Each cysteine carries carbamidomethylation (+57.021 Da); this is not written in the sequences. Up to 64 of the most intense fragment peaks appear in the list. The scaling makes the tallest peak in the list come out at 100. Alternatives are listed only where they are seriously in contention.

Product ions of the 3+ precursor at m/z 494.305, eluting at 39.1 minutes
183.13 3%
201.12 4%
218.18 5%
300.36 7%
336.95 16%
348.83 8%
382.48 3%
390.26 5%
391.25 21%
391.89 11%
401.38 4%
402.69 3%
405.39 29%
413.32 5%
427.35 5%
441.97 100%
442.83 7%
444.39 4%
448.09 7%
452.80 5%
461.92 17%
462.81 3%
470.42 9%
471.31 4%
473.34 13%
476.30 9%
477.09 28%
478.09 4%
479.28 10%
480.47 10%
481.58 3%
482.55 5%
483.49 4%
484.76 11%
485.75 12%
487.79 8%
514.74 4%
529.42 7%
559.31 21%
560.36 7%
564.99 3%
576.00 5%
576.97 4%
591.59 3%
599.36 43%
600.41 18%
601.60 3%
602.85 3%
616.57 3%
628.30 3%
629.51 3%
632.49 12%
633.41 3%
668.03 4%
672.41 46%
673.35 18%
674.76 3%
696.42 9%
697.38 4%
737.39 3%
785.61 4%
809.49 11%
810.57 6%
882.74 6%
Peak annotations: y2 (218.18), y4 (444.39), y5 (559.31), y6 (672.41), y6²⁺ (336.95), y7 (785.61), y8²⁺ (441.97), b4 (470.42), b5 (599.36), b6 (696.42), b6²⁺ (348.83), b7 (809.49), b7²⁺ (405.39), b8²⁺ (461.92), b10²⁺ (576.00), b11²⁺ (632.49), y2-NH3 (201.12), y4-NH3 (427.35), y5 iso1 (560.36), b5 iso1 (600.41), y6 iso1 (673.35), b6 iso1 (697.38), b7 iso1 (810.57)
Interpretation: KDLLEPILDLLAK (confidence 99%)
Mods: none
Formula: C69H121N15O20
Calculated monoisotopic mass: 1479.8912 Da
Backbone bonds with an ion: 8 of 12

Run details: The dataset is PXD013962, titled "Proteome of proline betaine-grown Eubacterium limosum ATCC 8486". The specimen is from Eubacterium limosum. Recorded for this sample: strain: ATCC 8486; material: cells; medium: defined medium with 50 mM proline betaine; treatment: growth substrate proline betaine. Digestion of the proteins employed trypsin. The instrument in this experiment was Orbitrap Fusion. Fragment m/z values are accurate only to about 0.5.